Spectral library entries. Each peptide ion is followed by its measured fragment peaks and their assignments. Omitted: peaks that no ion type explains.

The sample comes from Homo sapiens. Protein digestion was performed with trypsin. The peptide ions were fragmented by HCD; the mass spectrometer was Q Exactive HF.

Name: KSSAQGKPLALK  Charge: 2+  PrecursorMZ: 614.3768
129.10 100 y1-18
130.09 16 y1-17
147.11 37 y1
260.20 27 y2
282.18 12 int PLA
331.23 12 y3
506.81 11 y10^2+
541.37 23 y5
541.82 13 y11-17^2+
550.33 37 y11^2+
605.37 27 prec-18^2+
605.86 38 prec-17^2+
687.39 20 b7
726.49 27 y7
854.53 11 y8
968.54 14 b10
1012.61 16 y10
1081.64 17 b11
1099.65 30 y11
P(correct): 99%